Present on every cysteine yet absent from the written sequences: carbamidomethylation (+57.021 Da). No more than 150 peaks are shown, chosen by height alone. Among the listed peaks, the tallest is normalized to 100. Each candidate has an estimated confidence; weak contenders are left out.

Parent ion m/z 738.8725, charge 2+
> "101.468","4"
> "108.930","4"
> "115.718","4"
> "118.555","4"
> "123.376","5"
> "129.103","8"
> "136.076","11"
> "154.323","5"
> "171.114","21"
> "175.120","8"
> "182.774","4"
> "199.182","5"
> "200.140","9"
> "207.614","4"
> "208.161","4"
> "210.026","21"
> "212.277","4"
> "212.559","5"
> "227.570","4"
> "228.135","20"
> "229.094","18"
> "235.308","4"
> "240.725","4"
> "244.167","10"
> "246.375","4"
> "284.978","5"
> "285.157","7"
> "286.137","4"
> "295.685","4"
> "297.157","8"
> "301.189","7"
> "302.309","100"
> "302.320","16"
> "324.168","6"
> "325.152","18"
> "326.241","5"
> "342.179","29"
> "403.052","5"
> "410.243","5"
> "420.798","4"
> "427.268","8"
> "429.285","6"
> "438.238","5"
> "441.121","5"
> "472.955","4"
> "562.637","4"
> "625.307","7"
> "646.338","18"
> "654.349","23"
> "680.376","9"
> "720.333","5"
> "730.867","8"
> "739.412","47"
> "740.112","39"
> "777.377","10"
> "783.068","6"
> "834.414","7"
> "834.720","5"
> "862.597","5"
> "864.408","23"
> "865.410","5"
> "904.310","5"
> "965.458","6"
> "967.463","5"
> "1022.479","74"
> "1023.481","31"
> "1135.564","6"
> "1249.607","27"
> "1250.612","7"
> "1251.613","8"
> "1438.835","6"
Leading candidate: LNGGLGTSMGCKGPK, confident
PTMs: only the fixed ones; Formula: C60H105N19O20S2; Matched intensity: 46%; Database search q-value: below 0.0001; Protein match: UTP--glucose-1-phosphate uridylyltransferase (UGP2, Q07130); Location: 113-127; Organism: Bos taurus; Precursor neutral mass: 1475.730 Da; Residues the ladder does not order: L1-N2, G10-C11, P14-K15
Explained peaks:
129.103 → y1-H2O
171.114 → GL internal
200.140 → a2
228.135 → b2
229.094 → NGG internal
244.167 → y2
285.157 → b3
301.189 → y3
324.168 → b4-H2O
325.152 → b4-NH3
342.179 → b4
429.285 → y4
438.238 → b5-NH3
625.307 → y13^2+
646.338 → y6
777.377 → y7
864.408 → y8
865.410 → y8 13C
965.458 → y9
1022.479 → y10
1023.481 → y10 13C
1135.564 → y11
1249.607 → y13
1250.612 → y13 13C
1251.613 → y13 13C2

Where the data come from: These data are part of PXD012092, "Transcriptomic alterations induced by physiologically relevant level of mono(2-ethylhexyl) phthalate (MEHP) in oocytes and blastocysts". The origin of the sample is Bos taurus. Experimental condition: material: in vitro matured oocytes (pool of 200). The proteins underwent trypsin digestion. Measurements were performed with Q Exactive as the instrument.